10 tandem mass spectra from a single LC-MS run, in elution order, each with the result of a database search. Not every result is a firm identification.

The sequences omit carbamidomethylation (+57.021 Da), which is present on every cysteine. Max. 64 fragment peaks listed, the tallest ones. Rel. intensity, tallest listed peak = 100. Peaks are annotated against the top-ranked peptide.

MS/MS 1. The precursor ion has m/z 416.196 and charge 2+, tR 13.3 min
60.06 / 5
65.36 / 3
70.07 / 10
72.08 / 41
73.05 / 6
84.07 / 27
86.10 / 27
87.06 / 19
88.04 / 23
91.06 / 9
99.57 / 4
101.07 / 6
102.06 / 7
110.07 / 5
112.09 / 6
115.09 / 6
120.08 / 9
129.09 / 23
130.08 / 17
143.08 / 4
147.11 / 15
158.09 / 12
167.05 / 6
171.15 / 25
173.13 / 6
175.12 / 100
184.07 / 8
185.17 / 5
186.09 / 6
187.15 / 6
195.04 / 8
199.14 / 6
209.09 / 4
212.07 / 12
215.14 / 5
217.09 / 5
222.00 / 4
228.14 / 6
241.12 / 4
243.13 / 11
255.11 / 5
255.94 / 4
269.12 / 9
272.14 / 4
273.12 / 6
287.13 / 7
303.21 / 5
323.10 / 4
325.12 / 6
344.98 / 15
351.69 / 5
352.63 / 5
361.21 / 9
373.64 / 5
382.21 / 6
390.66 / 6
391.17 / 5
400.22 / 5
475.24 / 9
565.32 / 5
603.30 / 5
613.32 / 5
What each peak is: none
Top candidate: unknown

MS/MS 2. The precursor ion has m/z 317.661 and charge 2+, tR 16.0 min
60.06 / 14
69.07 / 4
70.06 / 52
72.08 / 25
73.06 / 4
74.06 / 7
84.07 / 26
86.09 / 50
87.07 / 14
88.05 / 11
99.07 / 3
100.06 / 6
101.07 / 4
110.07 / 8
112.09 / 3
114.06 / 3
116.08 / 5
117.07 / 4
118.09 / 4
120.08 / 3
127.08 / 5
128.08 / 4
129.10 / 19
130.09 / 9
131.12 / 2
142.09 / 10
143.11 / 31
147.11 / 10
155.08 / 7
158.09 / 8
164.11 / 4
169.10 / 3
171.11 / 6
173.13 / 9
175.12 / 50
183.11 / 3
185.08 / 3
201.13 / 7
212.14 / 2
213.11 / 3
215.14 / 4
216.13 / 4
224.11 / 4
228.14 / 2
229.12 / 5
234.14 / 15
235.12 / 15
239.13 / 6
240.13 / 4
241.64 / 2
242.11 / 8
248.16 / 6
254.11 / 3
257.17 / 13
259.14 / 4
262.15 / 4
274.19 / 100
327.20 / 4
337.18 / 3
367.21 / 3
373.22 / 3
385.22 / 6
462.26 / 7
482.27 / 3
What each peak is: none
Top candidate: no reliable match

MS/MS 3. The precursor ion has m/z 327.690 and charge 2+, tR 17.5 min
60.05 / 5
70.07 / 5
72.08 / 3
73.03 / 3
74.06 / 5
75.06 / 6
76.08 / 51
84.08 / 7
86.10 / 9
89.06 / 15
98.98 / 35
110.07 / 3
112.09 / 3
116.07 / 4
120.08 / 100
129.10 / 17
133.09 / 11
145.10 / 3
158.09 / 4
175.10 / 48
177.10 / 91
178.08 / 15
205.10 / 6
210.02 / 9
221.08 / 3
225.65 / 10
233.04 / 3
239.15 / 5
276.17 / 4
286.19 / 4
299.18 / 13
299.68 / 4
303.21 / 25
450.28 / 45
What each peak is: none
Top candidate: not identified

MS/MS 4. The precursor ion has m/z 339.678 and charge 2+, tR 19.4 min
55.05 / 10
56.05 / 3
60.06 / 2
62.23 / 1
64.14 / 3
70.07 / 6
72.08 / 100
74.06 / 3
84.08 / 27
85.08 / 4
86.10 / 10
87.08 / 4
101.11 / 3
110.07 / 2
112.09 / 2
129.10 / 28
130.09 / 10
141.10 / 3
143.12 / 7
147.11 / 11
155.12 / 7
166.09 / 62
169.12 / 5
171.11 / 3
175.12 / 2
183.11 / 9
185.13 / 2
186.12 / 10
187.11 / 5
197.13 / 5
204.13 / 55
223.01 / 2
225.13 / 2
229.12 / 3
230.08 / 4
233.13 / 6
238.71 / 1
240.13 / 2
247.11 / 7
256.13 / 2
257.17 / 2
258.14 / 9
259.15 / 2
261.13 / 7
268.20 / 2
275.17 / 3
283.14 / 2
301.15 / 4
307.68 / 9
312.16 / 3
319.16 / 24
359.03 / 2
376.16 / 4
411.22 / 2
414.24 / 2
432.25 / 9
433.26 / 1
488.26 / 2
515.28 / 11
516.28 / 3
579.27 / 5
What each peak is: none
Top candidate: no peptide assigned

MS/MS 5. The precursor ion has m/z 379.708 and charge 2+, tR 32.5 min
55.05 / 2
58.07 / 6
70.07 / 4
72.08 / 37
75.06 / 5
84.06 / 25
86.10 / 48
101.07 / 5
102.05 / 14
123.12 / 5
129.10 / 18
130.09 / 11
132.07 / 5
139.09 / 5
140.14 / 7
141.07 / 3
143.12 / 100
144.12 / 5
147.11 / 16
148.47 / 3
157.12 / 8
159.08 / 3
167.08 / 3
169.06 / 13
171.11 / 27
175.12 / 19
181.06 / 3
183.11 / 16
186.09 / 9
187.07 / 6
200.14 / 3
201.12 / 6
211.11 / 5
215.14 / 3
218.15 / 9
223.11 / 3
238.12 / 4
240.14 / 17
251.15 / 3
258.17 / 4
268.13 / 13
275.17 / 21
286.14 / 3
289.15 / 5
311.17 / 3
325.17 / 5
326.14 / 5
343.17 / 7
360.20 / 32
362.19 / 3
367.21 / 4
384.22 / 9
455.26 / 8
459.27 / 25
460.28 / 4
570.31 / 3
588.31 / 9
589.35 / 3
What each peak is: none
Top candidate: unassigned

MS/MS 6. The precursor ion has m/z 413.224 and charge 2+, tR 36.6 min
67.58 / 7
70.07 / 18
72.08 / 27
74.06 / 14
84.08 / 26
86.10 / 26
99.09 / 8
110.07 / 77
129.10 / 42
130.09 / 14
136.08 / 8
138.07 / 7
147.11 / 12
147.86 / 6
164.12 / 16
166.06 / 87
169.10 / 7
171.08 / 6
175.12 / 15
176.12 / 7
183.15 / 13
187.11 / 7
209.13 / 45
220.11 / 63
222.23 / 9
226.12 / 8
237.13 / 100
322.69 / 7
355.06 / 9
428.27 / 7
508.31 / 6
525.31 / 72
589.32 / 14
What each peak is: none
Top candidate: unknown

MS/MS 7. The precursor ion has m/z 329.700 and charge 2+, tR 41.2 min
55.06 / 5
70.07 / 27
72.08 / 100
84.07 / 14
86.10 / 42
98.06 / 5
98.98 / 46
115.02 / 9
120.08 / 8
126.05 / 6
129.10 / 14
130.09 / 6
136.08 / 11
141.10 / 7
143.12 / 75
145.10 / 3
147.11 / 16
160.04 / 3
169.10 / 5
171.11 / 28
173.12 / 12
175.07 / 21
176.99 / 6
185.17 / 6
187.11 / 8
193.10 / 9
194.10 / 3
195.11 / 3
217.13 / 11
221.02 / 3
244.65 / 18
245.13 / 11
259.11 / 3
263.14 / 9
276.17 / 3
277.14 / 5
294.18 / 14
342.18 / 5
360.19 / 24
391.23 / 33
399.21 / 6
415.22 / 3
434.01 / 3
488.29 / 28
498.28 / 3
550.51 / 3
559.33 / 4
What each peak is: none
Top candidate: no reliable match

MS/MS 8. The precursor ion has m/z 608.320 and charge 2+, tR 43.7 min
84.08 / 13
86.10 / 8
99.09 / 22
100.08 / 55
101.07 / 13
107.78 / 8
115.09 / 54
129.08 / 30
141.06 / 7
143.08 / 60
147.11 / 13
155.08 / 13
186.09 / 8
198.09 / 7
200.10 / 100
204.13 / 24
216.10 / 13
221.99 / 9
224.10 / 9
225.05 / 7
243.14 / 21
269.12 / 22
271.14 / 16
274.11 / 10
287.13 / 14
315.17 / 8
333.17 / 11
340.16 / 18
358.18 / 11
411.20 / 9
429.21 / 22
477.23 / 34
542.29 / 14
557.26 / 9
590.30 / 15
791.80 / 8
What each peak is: none
Top candidate: unassigned

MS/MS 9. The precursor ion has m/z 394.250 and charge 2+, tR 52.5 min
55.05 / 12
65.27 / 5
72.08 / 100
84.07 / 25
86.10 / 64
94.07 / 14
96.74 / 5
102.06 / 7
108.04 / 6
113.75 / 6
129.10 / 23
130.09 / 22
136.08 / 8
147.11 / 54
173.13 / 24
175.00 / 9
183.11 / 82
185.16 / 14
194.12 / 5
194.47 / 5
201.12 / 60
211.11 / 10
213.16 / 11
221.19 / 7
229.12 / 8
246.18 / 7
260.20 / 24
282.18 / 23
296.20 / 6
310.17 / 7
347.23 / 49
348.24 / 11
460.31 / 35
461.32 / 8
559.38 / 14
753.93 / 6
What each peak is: V immonium 72.08; L/I immonium 86.10; a1 102.06; y1-H2O 129.10; y1-NH3 130.09; y1 147.11; internal-VL-CO 185.16; a2 201.12; b2-H2O 211.11; internal-VL 213.16; b2 229.12; y2 260.20; b3-H2O 310.17; y3 347.23; y4 460.31; y5 559.38
Top candidate: EVVLSIK
Estimated probability: 90%
Formula: C36H66N8O11
Protein's organism: Streptococcus pneumoniae

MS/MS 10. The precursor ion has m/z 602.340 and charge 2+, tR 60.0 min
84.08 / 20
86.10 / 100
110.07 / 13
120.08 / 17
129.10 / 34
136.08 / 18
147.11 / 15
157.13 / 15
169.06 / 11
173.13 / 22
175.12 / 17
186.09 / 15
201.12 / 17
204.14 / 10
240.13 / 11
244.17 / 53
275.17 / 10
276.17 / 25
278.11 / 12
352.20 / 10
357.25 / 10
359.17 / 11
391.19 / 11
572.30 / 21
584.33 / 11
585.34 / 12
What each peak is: K-NH3 immonium 84.08; L/I immonium 86.10; y1-H2O 129.10; Y immonium 136.08; y1 147.11; a2 173.13; internal-GQ 186.09; b2 201.12; b3-H2O 240.13; y2 244.17; internal-YN 278.11; y3 357.25
Top candidate: LSGQALYNIPK
Estimated probability: 70%
Other candidates: something unlisted (confidence 30%)

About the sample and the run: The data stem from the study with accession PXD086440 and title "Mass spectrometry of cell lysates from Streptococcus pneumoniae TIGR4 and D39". The study's record names Streptococcus pneumoniae TIGR4 and Streptococcus pneumoniae D39. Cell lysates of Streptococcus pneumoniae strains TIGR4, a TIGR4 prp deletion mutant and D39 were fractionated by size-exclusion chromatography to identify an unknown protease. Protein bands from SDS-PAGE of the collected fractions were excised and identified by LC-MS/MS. Sample conditions: strain: TIGR4; genotype: wild type; material: cell lysate; extract: size-exclusion fractions 4-5, >10 kDa, SDS-PAGE band. The proteins had been digested by trypsin. The mass spectrometer used for acquisition was Q Exactive HF.